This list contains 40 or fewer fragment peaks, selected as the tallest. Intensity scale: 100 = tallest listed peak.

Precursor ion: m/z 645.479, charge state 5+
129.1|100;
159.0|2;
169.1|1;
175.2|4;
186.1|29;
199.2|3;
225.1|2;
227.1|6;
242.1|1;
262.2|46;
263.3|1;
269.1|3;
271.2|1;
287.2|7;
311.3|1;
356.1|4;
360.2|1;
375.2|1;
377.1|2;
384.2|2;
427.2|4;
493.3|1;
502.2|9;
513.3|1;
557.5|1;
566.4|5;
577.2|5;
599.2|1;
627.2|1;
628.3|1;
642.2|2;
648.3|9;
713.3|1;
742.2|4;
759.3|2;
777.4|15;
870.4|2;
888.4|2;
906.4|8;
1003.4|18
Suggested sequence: QGTPEASGHDENGTPDAFSQLLTC[+57.0215]PYC[+57.0215]DR [0.90]
Mods: carbamidomethylation on C24 and carbamidomethylation on C27
Formula: C133H199N39O51S2
Calculated mass: 3222.3619 Da
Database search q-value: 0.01
Peak annotations: y1+ = 175.2 | b2+ = 186.1 | b3-H2O+ = 269.1 | b3+ = 287.2 | b4+ = 384.2 | b6-H2O+ = 566.4 | y6+ = 870.4 | b18++ = 906.4

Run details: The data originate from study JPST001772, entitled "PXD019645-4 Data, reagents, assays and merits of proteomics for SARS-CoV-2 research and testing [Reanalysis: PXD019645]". Spectral libraries for DIA and PRM assays of viral proteins were also generated. Digestion enzyme: trypsin. Instrument for these spectra: Orbitrap Fusion Lumos. Fragments were measured at unit resolution, so match them within 0.5 m/z.